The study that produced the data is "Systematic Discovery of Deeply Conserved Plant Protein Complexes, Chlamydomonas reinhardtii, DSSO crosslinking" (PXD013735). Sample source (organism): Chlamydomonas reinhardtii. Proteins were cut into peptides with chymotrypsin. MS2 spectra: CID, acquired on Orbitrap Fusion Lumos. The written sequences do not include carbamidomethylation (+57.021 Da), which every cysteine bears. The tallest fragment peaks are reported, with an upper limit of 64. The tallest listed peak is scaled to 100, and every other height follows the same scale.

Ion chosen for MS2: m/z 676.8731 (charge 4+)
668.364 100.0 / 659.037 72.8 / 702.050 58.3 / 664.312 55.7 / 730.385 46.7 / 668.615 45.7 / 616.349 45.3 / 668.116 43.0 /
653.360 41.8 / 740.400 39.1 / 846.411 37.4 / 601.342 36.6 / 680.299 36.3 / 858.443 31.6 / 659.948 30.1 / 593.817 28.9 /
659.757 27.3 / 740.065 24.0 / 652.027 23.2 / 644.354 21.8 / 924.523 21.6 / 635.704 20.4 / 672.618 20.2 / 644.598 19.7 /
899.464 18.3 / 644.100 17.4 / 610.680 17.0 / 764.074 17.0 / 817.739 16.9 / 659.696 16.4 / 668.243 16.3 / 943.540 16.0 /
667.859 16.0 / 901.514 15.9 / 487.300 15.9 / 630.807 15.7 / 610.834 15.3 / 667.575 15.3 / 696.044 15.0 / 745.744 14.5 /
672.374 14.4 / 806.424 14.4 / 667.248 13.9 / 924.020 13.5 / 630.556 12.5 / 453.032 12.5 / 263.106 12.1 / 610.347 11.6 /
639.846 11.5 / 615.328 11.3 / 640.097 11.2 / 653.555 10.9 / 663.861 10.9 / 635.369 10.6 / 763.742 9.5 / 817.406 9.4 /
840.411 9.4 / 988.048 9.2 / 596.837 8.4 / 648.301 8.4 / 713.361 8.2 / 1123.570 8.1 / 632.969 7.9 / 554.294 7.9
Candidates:
1) GIAIDHRRRNKSLESLQENAQRL | fairly confident
Chemical formula: C112H194N42O36
Matched intensity: 37%
Bonds covered: 7 of 22
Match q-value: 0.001
Residues the ladder does not order: G1-D5, H6-L16, R22-L23
Peak labels:
487.300 y4
601.342 y5
730.385 y6
858.443 y7
745.744 y18³⁺
924.020 b16²⁺
616.349 b16³⁺
988.048 b17²⁺
659.037 b17³⁺
702.050 b18³⁺
740.065 b19³⁺
763.742 b20³⁺
806.424 b21³⁺
713.361 y6-NH3
901.514 b8-H2O
672.374 parent-H2O⁴⁺
672.618 parent-NH3⁴⁺
740.400 b19³⁺ iso1
764.074 b20³⁺ iso1
924.523 b16²⁺ iso1